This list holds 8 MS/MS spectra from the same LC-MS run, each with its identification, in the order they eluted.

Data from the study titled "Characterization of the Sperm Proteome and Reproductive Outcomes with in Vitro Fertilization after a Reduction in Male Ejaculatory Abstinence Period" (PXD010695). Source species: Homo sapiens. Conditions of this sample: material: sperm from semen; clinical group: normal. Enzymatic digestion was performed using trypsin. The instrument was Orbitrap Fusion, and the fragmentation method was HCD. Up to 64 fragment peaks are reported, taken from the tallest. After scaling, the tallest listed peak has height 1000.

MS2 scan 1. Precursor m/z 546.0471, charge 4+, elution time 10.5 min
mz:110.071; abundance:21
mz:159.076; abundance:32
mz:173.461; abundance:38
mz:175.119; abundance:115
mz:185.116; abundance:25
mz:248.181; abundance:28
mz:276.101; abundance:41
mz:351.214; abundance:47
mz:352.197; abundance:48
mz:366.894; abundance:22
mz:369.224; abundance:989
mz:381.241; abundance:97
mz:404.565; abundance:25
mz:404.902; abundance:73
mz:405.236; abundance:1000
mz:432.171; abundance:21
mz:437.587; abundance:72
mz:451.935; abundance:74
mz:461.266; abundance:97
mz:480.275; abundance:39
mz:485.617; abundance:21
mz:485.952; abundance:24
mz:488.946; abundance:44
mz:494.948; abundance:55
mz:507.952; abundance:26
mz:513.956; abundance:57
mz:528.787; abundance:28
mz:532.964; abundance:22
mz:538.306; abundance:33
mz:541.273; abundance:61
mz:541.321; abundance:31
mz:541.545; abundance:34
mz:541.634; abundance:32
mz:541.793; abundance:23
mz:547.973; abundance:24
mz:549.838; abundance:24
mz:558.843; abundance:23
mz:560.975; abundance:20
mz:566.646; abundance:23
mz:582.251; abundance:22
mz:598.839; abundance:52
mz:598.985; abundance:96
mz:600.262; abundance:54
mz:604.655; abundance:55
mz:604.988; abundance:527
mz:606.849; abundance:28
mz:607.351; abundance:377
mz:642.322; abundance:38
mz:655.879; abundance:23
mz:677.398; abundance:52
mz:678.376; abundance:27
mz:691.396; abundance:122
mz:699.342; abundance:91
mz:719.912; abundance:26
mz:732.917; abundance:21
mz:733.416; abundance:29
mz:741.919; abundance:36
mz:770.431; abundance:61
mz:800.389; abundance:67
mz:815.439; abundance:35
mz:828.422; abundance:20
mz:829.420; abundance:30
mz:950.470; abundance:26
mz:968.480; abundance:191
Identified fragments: 175.119 y1+ +R, 369.224 y3+ +PP, 185.116 y3++, 541.273 y5+ +GD, 642.322 y6+ +T, 699.342 y7+ +G, 800.389 y8+ +T, 968.480 y10+ +PA, 549.838 b5++, 366.894 b5+++, 607.351 b6++ +D, 405.236 b6+++, 655.879 b7++ +P, 437.587 b7+++, 691.396 b8++ +A, 461.266 b8+++, 741.919 b9++ +T, 494.948 b9+++, 770.431 b10++ +G, 513.956 b10+++, 566.646 b12+++ +TG, 604.988 b13+++ +D, 351.214 y3-H2O+, 352.197 y3-NH3+, 950.470 y10-H2O+, 541.321 b5-NH3++, 598.839 b6-NH3++, 732.917 b9-H2O++, 541.545 precursor-H2O++++, 541.793 precursor-NH3++++, 159.076 internal TG, 733.416 b9-H2O++ M+1
Top hit: [TMT6plex]-RPK[TMT6plex]EEDPATGTGDPPR
Confidence: confident, 99%
Molecular formula: C87[13C]8H155N25[15N]2O31
Intensity explained: 79%
Cleavages seen: 10 of 15
Source protein: Ubiquitin carboxyl-terminal hydrolase 5 (USP5, P45974)

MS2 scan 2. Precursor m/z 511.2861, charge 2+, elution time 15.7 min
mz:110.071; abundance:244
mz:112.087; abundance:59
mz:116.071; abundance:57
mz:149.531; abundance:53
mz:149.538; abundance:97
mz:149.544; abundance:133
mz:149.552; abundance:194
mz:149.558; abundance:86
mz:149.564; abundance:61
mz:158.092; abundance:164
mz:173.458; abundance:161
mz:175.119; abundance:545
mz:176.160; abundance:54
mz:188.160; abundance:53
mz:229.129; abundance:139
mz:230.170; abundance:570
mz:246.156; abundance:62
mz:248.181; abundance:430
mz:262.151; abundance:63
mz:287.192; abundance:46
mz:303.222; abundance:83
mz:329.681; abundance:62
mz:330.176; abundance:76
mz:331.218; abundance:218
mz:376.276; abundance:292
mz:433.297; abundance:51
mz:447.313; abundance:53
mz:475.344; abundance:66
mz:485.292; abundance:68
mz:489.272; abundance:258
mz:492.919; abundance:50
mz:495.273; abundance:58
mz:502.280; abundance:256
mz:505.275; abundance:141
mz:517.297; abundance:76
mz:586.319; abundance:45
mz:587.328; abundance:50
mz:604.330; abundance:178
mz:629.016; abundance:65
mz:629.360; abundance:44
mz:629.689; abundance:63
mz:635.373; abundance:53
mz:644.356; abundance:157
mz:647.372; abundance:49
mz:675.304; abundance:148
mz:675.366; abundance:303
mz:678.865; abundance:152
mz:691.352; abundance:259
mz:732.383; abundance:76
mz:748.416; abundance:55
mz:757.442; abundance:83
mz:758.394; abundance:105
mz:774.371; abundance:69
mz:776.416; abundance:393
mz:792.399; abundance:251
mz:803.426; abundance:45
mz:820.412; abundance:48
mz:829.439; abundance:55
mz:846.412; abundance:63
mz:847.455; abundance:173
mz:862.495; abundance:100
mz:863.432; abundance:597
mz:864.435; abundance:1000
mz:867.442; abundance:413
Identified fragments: 175.119 y1+ +R, 246.156 y2+ +A, 505.275 y5+ +SAT, 691.352 y6+ +W, 331.218 b1+ +[TMT6plex]-T, 517.297 b2+ +W, 604.330 b3+ +S, 675.366 b4+ +A, 776.416 b5+ +T, 847.455 b6+ +A, 158.092 y1-NH3+, 229.129 y2-NH3+, 330.176 y3-NH3+, 586.319 b3-H2O+, 829.439 b6-H2O+, 303.222 a1+, 647.372 a4+, 748.416 a5+, 502.280 precursor-H2O++, 112.087 imm. R-NH3, 230.170 intact tag
Top hit: [TMT6plex]-TWSATAR
Confidence: confident, 99%
Molecular formula: C42[13C]4H73N12[15N]O13
Intensity explained: 38%
Cleavages seen: 6 of 6
Source protein: Cell cycle control protein 50B (TMEM30B, Q3MIR4)

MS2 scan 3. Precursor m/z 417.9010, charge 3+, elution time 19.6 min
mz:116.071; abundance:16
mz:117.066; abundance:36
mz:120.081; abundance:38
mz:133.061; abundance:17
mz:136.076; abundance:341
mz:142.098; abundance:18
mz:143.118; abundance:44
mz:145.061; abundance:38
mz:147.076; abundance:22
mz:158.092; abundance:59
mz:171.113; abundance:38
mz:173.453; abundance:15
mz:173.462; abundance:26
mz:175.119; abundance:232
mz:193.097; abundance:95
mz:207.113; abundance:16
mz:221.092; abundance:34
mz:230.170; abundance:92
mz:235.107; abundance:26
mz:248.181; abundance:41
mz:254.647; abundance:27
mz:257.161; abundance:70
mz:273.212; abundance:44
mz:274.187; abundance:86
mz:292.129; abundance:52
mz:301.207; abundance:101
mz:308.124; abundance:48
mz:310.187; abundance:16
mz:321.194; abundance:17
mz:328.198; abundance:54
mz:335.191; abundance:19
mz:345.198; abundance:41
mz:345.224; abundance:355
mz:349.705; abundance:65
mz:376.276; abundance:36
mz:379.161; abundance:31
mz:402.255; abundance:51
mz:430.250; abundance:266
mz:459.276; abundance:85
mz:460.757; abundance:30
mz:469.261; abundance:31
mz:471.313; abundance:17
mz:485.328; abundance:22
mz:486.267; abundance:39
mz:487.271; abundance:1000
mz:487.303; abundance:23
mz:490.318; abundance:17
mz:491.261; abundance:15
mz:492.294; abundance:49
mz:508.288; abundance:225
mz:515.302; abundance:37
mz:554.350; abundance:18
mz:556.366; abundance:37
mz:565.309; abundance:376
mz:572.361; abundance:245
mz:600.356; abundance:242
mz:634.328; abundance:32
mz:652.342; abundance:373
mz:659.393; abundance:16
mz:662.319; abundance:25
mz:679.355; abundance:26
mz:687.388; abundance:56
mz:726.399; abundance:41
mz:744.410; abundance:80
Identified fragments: 175.119 y1+ +R, 274.187 y2+ +V, 345.224 y3+ +A, 508.288 y4+ +Y, 254.647 y4++, 565.309 y5+ +G, 652.342 y6+ +S, 301.207 b1+ +[TMT6plex]-A, 430.250 b2+ +E, 487.271 b3+ +G, 600.356 b4+ +L, 687.388 b5+ +S, 744.410 b6+ +G, 158.092 y1-NH3+, 257.161 y2-NH3+, 328.198 y3-NH3+, 491.261 y4-NH3+, 634.328 y6-H2O+, 469.261 b3-H2O+, 726.399 b6-H2O+, 273.212 a1+, 402.255 a2+, 459.276 a3+, 572.361 a4+, 659.393 a5+, 117.066 internal SG-CO, 143.118 internal GL-CO, 145.061 internal SG, 171.113 internal GL, 193.097 internal GY-CO, 207.113 internal YA-CO, 221.092 internal GY, 235.107 internal YA, 292.129 internal GYA, 308.124 internal SGY, 379.161 internal SGYA, 136.076 imm. Y, 230.170 intact tag
Top hit: [TMT6plex]-AEGLSGYAVR
Confidence: confident, 99%
Molecular formula: C52[13C]4H91N14[15N]O17
Intensity explained: 87%
Cleavages seen: 9 of 9
Source protein: Sperm microtubule inner protein 8 (SPMIP8, Q6URK8)

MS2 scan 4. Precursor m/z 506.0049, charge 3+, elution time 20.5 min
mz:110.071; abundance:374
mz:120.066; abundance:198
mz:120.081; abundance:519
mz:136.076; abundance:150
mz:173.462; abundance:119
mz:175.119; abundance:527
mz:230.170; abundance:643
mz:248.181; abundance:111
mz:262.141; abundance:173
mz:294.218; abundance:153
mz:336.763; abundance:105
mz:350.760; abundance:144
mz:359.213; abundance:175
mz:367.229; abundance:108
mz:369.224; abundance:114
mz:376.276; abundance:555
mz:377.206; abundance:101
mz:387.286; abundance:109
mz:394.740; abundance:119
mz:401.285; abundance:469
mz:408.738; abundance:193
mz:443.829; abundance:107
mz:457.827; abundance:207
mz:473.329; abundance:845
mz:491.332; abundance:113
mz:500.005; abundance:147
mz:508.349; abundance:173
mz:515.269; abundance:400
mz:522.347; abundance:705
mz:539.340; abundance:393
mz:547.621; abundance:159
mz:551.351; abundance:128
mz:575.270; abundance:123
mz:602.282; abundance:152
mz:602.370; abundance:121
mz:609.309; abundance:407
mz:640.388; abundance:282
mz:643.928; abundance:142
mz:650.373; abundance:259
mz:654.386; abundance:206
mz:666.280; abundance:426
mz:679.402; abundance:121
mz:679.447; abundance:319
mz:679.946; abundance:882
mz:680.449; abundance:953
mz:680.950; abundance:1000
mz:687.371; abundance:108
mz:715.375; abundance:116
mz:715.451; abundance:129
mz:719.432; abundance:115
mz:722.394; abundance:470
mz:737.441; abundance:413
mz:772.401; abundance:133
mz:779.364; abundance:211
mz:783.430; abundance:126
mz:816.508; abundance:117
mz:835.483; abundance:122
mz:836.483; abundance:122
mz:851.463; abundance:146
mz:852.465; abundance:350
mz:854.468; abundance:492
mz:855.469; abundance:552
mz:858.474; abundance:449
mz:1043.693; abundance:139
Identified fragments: 376.276 y1+ +K[TMT6plex], 473.329 y2+ +P, 602.370 y3+ +E, 715.451 y4+ +L, 816.508 y5+ +T, 294.218 b1++ +[TMT6plex]-K[TMT6plex], 350.760 b2++ +L, 401.285 b3++ +T, 457.827 b4++ +L, 1043.693 b5+ +E, 522.347 b5++, 500.005 precursor-H2O+++, 230.170 intact tag
Top hit: [TMT6plex]-K[TMT6plex]LTLEPK[TMT6plex]
Confidence: confident, 99%
Molecular formula: C62[13C]12H129N12[15N]3O17
Intensity explained: 24%
Cleavages seen: 6 of 6
Source protein: Cilia- and flagella-associated protein 61 (CFAP61, Q8NHU2)

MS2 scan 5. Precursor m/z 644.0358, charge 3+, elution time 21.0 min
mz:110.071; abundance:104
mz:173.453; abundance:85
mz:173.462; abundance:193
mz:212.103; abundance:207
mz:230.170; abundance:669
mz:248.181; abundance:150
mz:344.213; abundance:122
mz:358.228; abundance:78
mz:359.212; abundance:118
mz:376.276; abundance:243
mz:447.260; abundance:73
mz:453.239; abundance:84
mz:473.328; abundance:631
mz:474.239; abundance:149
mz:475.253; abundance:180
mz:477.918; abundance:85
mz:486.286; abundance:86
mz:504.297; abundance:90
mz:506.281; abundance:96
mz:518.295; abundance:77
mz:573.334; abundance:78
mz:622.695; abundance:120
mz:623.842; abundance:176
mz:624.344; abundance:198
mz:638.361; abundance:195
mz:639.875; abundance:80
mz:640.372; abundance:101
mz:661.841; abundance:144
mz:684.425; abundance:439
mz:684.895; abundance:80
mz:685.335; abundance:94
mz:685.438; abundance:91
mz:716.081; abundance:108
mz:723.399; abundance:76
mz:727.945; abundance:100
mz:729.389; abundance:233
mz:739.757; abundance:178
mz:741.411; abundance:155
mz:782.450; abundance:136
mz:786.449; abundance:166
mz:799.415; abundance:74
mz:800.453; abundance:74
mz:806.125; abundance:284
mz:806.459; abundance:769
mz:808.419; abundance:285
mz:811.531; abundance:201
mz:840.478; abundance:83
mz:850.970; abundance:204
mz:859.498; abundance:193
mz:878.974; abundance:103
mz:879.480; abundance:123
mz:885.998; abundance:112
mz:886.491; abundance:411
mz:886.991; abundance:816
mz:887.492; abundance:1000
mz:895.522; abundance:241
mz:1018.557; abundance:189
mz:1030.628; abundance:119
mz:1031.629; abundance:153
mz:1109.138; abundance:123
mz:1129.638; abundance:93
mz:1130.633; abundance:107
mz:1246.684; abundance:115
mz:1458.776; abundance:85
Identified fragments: 376.276 y1+ +K[TMT6plex], 473.328 y2+ +P, 684.425 y4+ +PN, 895.522 y6+ +PN, 786.449 y11++, 359.212 b1+ +[TMT6plex]-E, 506.281 b2+ +F, 518.295 b6++, 1246.684 b8+ +PN, 623.842 b8++, 729.389 b10++ +PN, 808.419 b4-NH3+, 453.239 b5-NH3++, 1018.557 b6-NH3+, 638.361 precursor-NH3+++, 230.170 intact tag, 624.344 b8++ M+1
Top hit: [TMT6plex]-EFYRPIPNPNPK[TMT6plex]
Confidence: confident, 99%
Molecular formula: C85[13C]8H142N20[15N]2O22
Intensity explained: 33%
Cleavages seen: 6 of 11
Source protein: Protein SPMIP9 (SPMIP9, Q96LM6)

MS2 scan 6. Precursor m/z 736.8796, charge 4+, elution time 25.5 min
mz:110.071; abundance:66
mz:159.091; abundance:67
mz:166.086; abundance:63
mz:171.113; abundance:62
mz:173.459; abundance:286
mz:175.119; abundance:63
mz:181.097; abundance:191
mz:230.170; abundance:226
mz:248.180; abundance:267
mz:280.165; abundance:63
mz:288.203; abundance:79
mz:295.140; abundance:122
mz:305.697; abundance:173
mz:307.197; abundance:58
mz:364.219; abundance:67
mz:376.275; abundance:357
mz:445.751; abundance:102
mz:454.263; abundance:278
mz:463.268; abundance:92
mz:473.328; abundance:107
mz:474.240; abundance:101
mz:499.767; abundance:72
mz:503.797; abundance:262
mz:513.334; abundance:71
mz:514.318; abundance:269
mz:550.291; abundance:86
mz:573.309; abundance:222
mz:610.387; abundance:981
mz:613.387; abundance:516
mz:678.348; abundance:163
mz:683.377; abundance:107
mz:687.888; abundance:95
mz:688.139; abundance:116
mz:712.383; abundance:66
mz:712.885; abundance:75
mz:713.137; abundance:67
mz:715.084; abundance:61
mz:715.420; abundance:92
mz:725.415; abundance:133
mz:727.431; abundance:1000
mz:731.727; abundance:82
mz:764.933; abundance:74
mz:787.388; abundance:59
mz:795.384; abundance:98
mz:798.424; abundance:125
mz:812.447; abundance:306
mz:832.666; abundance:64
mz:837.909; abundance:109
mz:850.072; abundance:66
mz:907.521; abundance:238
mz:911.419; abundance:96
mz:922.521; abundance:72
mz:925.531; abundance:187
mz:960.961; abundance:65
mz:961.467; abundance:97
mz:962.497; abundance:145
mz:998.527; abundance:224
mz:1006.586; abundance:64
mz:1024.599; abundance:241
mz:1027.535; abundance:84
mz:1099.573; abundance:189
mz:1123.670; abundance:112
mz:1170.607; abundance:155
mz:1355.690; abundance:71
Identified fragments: 376.275 y1+ +K[TMT6plex], 513.334 y2+ +H, 610.387 y3+ +P, 305.697 y3++, 725.415 y4+ +D, 812.447 y5+ +S, 998.527 y6+ +W, 499.767 y6++, 1099.573 y7+ +T, 550.291 y7++, 1170.607 y8+ +A, 1355.690 y10+ +GQ, 678.348 y10++, 787.388 y12++ +SM, 837.909 y13++ +T, 911.419 y14++ +M[Oxidation], 960.961 y15++ +V, 514.318 b3+ +[TMT6plex]-VNA, 613.387 b4+ +V, 727.431 b5+ +N, 925.531 b7+ +PT, 1024.599 b8+ +V, 1123.670 b9+ +V, 907.521 b7-H2O+, 1006.586 b8-H2O+, 171.113 internal AV, 110.071 imm. H, 159.091 imm. W, 230.170 intact tag, 961.467 y15++ M+1
Top hit: [TMT6plex]-VNAVNPTVVM[Oxidation]TSMGQATWSDPHK[TMT6plex]
Confidence: probable, 85%
Could also be: [TMT6plex]-VNAVNPTVVMTSM[Oxidation]GQATWSDPHK[TMT6plex] (unlikely, 10%)
Molecular formula: C122[13C]8H208N32[15N]2O39S2
Intensity explained: 62%
Cleavages seen: 17 of 22
Source protein: L-xylulose reductase (DCXR, Q7Z4W1)

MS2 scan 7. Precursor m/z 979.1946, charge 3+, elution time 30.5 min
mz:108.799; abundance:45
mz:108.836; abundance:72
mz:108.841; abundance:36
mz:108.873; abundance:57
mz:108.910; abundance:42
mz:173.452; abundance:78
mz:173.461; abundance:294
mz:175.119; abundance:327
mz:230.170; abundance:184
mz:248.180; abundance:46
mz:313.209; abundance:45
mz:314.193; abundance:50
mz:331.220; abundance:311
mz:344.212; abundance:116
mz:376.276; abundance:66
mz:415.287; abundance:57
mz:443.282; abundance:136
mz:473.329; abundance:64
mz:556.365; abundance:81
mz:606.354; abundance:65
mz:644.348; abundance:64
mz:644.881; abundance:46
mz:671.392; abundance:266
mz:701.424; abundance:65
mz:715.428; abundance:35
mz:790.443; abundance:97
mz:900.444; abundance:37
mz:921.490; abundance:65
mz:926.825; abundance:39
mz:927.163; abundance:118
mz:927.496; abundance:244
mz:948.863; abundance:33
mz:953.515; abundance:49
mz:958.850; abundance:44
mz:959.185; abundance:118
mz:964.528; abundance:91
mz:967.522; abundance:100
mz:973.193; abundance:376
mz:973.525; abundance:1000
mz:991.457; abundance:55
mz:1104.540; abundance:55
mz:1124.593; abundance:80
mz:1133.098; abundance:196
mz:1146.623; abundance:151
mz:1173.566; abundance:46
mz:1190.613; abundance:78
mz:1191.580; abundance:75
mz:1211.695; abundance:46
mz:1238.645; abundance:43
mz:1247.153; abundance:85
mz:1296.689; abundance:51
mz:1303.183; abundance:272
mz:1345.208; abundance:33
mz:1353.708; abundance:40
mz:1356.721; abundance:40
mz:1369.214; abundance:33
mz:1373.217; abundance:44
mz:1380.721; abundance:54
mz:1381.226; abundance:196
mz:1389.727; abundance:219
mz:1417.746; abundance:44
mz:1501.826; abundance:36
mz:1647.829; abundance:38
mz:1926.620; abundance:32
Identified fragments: 175.119 y1+ +R, 331.220 y2+ +R, 644.348 y5+ +PTD, 644.881 y9++, 1133.098 y17++, 1190.613 y18++ +D, 1247.153 y19++ +L, 1296.689 y20++ +V, 344.212 b1+ +[TMT6plex]-N, 443.282 b2+ +V, 556.365 b3+ +L, 671.392 b4+ +D, 991.457 b6+ +C[Carbamidomethyl]C[Carbamidomethyl], 1104.540 b7+ +I, 1191.580 b8+ +S, 1417.746 b10+ +LL, 1647.829 b12+ +TE, 1146.623 b16++, 1303.183 b19++ +PTD, 1381.226 b20++ +R, 313.209 y2-H2O+, 314.193 y2-NH3+, 1501.826 y11-NH3+, 1124.593 y17-NH3++, 1238.645 y19-NH3++, 1173.566 b8-H2O+, 415.287 a2+, 973.193 precursor-H2O+++, 973.525 precursor-NH3+++, 230.170 intact tag
Top hit: [TMT6plex]-NVLDC[Carbamidomethyl]C[Carbamidomethyl]ISLLTESSLK[TMT6plex]PTDRR
Confidence: confident, 99%
Molecular formula: C118[13C]8H217N33[15N]2O40S2
Intensity explained: 64%
Cleavages seen: 12 of 20
Source protein: Protein-glutamine gamma-glutamyltransferase 4 (TGM4, P49221)

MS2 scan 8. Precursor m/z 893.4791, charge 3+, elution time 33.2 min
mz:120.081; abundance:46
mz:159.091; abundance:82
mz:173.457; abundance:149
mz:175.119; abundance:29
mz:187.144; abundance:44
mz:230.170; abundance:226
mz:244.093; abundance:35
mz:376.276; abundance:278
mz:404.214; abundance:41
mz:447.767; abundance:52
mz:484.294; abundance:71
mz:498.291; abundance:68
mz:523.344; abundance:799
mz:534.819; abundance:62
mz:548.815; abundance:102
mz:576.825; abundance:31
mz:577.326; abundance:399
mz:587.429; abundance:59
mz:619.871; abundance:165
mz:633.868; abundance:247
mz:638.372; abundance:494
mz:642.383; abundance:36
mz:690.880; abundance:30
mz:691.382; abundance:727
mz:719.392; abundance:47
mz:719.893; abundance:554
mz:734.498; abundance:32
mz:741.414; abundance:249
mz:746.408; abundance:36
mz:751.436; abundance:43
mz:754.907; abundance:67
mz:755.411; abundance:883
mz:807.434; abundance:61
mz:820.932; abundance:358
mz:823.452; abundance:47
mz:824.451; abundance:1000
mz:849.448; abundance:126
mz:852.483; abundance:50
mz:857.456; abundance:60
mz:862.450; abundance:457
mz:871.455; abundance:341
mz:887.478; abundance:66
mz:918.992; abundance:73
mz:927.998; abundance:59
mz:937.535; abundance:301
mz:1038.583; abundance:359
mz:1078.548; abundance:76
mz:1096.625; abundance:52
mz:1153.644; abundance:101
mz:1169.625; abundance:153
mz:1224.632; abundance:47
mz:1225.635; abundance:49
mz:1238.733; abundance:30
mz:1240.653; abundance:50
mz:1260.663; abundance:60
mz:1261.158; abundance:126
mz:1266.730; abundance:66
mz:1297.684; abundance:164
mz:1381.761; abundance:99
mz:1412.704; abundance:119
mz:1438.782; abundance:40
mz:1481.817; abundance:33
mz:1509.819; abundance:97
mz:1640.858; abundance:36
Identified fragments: 376.276 y1+ +K[TMT6plex], 523.344 y2+ +F, 638.372 y3+ +D, 824.451 y4+ +W, 937.535 y5+ +I, 1038.583 y6+ +T, 1169.625 y7+ +M, 1240.653 y8+ +A, 1297.684 y9+ +G, 1412.704 y10+ +D, 587.429 b1+ +[TMT6plex]-K[TMT6plex], 734.498 b2+ +F, 447.767 b3++ +C[Carbamidomethyl], 498.291 b4++ +T, 1096.625 b5+ +T, 548.815 b5++, 1153.644 b6+ +G, 577.326 b6++, 1266.730 b7+ +I, 633.868 b7++, 1381.761 b8+ +D, 691.382 b8++, 1438.782 b9+ +G, 719.893 b9++, 1509.819 b10+ +A, 755.411 b10++, 1640.858 b11+ +M, 820.932 b11++, 871.455 b12++ +T, 927.998 b13++ +I, 1078.548 b15++ +WD, 404.214 y4-NH3++, 746.408 b10-H2O++, 862.450 b12-H2O++, 918.992 b13-H2O++, 1238.733 a7+, 1481.817 a10+, 887.478 precursor-H2O+++, 244.093 internal DGA, 120.081 imm. F, 159.091 imm. W, 230.170 intact tag
Top hit: [TMT6plex]-K[TMT6plex]FC[Carbamidomethyl]TTGIDGAMTIWDFK[TMT6plex]
Confidence: confident, 99%
Molecular formula: C114[13C]12H195N24[15N]3O32S2
Intensity explained: 85%
Cleavages seen: 16 of 16
Source protein: Actin-related protein 2/3 complex subunit 1A (ARPC1A, Q92747)